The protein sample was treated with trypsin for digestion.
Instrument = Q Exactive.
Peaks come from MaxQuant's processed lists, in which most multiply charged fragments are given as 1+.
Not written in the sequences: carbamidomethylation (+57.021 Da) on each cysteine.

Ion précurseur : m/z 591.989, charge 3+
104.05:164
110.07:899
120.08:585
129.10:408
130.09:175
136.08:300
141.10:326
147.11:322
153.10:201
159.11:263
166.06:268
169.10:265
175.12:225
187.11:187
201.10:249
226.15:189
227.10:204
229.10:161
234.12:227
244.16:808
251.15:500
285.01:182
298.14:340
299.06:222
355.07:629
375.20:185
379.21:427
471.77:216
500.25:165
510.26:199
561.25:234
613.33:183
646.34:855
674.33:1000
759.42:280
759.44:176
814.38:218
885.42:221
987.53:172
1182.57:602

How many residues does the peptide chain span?
Residue count: 16.

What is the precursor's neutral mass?
Neutral mass = 3 × (m/z − 1.00728) = 1772.945 Da.

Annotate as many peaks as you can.
y1 at 147.11, y2 at 244.16, y3 at 375.20, y7 at 759.44, y9 at 987.53, b2 at 251.15, b3 at 379.21, b6 at 674.33, y1-H2O at 129.10, y1-NH3 at 130.09, y2-H2O at 226.15, a6 at 646.34, internal-PMTAV at 500.25, internal-PMTAVL at 613.33, imm. M at 104.05, imm. H at 110.07

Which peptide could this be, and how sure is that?
IHQTGHLPMTAVLMPK (prob. 99%)

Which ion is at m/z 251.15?
m/z 251.15 is identified as b2, representing the first 2 residues (IH), charge 1+.